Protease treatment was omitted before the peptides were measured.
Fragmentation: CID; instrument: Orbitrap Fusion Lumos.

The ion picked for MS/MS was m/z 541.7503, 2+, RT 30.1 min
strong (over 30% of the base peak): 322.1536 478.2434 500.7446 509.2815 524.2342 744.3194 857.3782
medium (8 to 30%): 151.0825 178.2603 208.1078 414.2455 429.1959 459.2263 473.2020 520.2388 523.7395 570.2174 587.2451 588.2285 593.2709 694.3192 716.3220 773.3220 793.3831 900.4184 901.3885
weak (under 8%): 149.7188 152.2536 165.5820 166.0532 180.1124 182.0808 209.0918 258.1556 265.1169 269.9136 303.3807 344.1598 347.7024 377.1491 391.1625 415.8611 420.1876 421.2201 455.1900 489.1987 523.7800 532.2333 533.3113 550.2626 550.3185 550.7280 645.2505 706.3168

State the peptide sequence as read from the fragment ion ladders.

Precursor m/z 541.7503 at 2+ works out to 1081.486 Da neutral mass.

Reading from the C-terminal end, the y series starts at water plus a proton (19.018):
y1 166.0532: +147.0354 = M(+15.99)
y2 322.1536: +156.1004 = R
y3 421.2201: +99.0665 = V
y4 478.2434: +57.0233 = G
y5 593.2709: +115.0275 = D
y6 694.3192: +101.0483 = T
y7 857.3782: +163.0590 = Y
Final y -> MH+: 225.12 = a gap that fits P + Q (order open)

Result: (225.12 Da)YTDGVRM[Oxidation], incomplete where a mass is shown.

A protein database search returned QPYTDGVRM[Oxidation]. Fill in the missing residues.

- QP: calculated 225.111, observed 225.12
Calculated mass 1081.486 Da; observed 1081.486 Da.

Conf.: 0.99
Ions assigned: y2 322.1536; y4 478.2434; b7-17 744.3194; y7 857.3782; b5-18 587.2451; y5 593.2709; b8-17 900.4184; y6 694.3192; b2-18 208.1078; y7^2 429.1959; b5-17 588.2285; b8^2 459.2263; y4-64 414.2455; y7-64 793.3831; b4-17 473.2020; b6-17 645.2505; y7-18^2 420.1876; int. YT 265.1169; y3 421.2201; y1 166.0532; y2-64 258.1556; b2-17 209.0918